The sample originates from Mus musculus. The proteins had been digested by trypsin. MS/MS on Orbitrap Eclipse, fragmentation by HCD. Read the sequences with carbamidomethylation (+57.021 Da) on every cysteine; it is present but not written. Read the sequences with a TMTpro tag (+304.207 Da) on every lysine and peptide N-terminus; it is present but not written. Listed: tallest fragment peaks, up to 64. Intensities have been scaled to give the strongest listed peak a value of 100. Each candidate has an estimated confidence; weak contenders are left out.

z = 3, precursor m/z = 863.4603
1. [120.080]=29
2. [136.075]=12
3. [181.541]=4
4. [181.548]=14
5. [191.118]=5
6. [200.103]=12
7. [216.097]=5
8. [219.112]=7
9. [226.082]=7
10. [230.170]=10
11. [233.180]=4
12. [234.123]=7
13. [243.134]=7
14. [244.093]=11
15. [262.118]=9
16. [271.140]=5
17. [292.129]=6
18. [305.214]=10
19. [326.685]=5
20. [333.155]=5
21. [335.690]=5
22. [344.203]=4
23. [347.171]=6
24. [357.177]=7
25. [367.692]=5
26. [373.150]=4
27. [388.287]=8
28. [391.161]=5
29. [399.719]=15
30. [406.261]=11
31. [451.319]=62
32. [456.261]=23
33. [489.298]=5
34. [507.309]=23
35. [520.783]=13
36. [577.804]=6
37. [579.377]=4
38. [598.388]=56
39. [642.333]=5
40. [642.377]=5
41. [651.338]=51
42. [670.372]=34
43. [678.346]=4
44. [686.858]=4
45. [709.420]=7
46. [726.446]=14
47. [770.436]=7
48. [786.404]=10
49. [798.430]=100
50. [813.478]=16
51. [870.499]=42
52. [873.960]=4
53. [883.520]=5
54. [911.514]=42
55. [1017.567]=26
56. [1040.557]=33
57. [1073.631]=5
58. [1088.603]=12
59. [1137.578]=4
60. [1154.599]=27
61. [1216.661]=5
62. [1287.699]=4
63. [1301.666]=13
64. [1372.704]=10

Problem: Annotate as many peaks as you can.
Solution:
798.43 → b4
451.32 → y1
598.39 → y2
911.51 → b5
870.50 → y5
670.37 → b3
1040.56 → b6
120.08 → F immonium
1154.60 → b7
1017.57 → y6
507.31 → b2
813.48 → y4
726.45 → y3
1301.67 → b8
200.10 → internal AQ
1088.60 → y7
136.08 → Y immonium
244.09 → internal EN
406.26 → b1
1372.70 → b9
305.21 → tag ion
262.12 → internal NF
357.18 → internal IEN
243.13 → internal IE
226.08 → internal EN-H2O
234.12 → internal NF-CO
709.42 → y3-NH3
219.11 → internal FA
770.44 → a4
347.17 → internal FAQ
292.13 → internal YQ
391.16 → internal ENF
642.38 → a3
271.14 → internal AQA
216.10 → internal SQ
333.16 → internal NFA
1216.66 → y8
883.52 → a5
191.12 → internal FA-CO
489.30 → b2-H2O
1287.70 → y9
373.15 → internal ENF-H2O
1137.58 → b7-NH3

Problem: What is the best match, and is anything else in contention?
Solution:
- TTYQIENFAQAFGSQFK	99%

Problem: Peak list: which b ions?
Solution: b1, b2, b3, b4, b5, b6, b7, b8 and b9.